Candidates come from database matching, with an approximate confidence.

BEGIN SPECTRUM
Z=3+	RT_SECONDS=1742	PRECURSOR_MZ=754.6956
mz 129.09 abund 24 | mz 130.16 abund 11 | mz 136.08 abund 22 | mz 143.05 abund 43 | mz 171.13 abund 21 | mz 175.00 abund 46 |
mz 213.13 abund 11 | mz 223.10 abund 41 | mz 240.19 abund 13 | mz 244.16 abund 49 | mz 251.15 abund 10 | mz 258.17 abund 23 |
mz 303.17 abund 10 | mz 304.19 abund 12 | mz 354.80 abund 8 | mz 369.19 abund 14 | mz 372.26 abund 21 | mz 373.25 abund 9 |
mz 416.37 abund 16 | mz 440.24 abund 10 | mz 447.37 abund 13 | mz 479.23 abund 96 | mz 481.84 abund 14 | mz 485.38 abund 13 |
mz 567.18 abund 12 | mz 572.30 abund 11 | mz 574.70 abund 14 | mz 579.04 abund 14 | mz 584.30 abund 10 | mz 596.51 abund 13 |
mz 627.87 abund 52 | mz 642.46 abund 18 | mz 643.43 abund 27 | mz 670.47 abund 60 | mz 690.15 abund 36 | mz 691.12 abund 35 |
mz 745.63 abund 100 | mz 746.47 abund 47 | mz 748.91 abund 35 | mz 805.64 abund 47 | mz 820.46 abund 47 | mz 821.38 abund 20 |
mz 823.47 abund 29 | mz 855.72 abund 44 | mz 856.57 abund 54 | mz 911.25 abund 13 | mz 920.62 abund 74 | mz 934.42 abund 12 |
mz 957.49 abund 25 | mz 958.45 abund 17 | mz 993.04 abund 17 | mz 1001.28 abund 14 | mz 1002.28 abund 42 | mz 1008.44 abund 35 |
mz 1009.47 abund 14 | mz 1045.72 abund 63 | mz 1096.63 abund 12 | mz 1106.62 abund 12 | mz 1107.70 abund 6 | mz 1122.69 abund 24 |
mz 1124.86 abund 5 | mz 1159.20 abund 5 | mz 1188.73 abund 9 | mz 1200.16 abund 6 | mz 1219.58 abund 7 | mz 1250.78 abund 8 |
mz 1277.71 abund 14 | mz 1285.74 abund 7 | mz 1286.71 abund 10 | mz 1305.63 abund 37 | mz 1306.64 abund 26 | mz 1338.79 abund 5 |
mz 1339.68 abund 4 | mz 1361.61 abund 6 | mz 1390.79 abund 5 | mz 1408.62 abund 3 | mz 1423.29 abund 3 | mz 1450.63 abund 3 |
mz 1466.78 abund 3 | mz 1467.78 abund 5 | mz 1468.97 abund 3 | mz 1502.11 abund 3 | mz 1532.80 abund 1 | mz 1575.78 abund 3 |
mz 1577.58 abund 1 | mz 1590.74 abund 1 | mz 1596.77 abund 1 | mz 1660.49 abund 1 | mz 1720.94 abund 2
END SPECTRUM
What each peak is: 304.19 = y_2 | 303.17 = y_5^2 | 820.46 = y_8 | 957.49 = y_9 | 479.23 = y_9^2 | 627.87 = y_12^2 | 1001.28 = y_19^2 | 447.37 = b_9^2 | 1008.44 = b_10 | 1305.63 = b_13 | 481.84 = b_14^3 | 1408.62 = y_14-H2O | 244.16 = b_3-H2O | 175.00 = b_2 or y_1 | 584.30 = y_11^2 or b_6-H2O | 748.91 = parent-H2O^3 | 821.38 = y_8 13C | 958.45 = y_9 13C | 1009.47 = b_10 13C | 1306.64 = b_13 13C
Top candidate: SSSPSRFSGDSPIHGSASTLER, 99%
Mods: none; Formula: C93H148N30O36; Monoisotopic mass: 2261.0673 Da; Bonds covered: 7 of 21; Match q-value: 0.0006; From protein: ubiquitinyl hydrolase 1 (Usp31, E9Q6Y8); Residues: 870-891; Measured neutral mass: 2261.065 Da; Residues the ladder does not order: P4-G9, S11-I13, G15-A17, S18-L20, E21-R22

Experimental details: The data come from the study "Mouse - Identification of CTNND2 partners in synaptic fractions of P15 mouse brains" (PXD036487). Species of origin: Mus musculus. The study seeks binding partners of the synaptic protein CTNND2 (delta-catenin) in developing synapses. Synaptic membrane fractions from postnatal day 15 mouse brains were immunoprecipitated with an anti-CTNND2 antibody or control rabbit IgG, and the bound proteins were identified by LC-MS/MS. The sample: strain: Swiss; material: brain synaptic membrane fraction; time: postnatal day 15. Enzyme used for proteolysis: trypsin. The measurements used Orbitrap Fusion as the mass spectrometer and HCD for fragmentation. Fragment masses are of low resolution, good to about 0.5 m/z.